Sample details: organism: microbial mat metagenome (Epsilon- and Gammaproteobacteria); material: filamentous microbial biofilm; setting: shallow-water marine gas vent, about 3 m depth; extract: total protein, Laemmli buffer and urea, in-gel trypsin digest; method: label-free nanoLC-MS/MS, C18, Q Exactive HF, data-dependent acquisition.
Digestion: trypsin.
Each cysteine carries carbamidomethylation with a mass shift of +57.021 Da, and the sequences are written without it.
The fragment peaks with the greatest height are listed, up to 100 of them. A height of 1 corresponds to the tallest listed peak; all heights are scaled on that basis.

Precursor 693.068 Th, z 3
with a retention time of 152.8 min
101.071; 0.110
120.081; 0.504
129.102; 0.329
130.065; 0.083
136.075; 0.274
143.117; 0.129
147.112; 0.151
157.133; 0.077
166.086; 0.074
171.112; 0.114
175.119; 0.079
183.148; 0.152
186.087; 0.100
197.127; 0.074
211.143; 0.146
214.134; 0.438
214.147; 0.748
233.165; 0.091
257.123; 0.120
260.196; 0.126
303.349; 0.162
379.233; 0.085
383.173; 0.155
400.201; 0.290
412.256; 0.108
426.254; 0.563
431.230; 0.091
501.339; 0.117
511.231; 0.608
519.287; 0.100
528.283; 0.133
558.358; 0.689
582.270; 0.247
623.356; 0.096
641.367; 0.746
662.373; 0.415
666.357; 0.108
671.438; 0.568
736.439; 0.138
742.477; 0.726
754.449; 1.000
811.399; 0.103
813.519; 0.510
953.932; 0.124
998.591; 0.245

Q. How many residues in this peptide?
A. It has 20 residues.

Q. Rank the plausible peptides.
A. LPLSVMIPPMGQAALGIQIK, very high, 99%

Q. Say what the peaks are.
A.
101.071: Q immonium
129.102: y1-H2O
143.117: internal LG-CO
147.112: y1
171.112: internal LG
183.148: a2
186.087: internal GQ
211.143: b2
257.123: internal GQA
260.196: y2
383.173: internal PPMG
412.256: internal LGIQ
431.230: internal LSVM
501.339: y4
511.231: internal PPMGQ
528.283: internal PLSVM
558.358: y5
582.270: internal PPMGQA
623.356: b6-H2O
641.367: b6
662.373: y13++
671.438: y6
736.439: b7-H2O
742.477: y7
754.449: b7
813.519: y8
998.591: y10

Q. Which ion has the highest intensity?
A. The peak at m/z 754.449 is assigned to b7, which represents the first 7 residues (LPLSVMI), charge 1+.

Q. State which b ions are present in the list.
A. b2, b6 and b7.

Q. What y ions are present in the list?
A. y1, y2, y4, y5, y6, y7, y8, y10 and y13.

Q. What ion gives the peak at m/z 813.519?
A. The ion y8 accounts for m/z 813.519: the last 8 residues (AALGIQIK), charge 1+.